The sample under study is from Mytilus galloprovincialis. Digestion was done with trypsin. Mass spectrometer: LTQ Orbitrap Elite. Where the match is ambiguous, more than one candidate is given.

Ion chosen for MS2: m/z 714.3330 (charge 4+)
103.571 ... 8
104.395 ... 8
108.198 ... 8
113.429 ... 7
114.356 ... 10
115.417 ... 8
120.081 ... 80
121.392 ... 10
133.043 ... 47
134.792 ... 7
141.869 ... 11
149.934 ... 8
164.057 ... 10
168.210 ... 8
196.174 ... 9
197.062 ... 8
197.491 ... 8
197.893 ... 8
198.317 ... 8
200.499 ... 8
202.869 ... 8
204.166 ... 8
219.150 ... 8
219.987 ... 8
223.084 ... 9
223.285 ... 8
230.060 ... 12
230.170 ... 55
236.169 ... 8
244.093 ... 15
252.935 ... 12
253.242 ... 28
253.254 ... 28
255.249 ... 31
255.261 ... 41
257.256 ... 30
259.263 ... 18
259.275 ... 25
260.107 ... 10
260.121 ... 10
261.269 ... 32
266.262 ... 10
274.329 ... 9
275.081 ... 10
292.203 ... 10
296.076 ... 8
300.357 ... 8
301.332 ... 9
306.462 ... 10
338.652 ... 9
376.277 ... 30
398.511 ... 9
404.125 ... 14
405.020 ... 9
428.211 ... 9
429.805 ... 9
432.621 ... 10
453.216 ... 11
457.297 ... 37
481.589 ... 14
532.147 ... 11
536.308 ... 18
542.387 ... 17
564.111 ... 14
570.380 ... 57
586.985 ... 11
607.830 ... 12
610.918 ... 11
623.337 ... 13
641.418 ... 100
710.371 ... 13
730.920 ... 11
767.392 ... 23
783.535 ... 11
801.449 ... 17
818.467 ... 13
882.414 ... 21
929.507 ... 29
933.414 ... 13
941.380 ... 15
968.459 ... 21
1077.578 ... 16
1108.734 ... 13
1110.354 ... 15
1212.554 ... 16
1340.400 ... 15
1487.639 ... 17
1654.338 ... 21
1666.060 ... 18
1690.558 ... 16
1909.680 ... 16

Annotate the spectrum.
641.418 b4+
120.081 imm F
570.380 b3+
230.170 tag ion
133.043 imm C(cam)
457.297 b2+
376.277 y1+
929.507 b6+
767.392 y5+
882.414 y6+
536.308 y2+
801.449 b5+
542.387 a3+
404.125 C[+57.0215]NE internal
710.371 y4+
623.337 y3+

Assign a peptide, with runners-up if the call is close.
[+229.1629]-LNIAC[+57.0215]QFFVC[+57.0215]NESC[+57.0215]DGSSC[+57.0215]K[+229.1629] (confidence 0.99)

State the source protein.
Uncharacterized protein (MGAL_10B064227, A0A8B6HLY7), residues 415 to 434.

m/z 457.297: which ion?
Peak m/z 457.297 -> b2+: the first 2 residues (LN), charge 1+.

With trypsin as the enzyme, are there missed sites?
Count: 0.

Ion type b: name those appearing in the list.
b2, b3, b4, b5 and b6.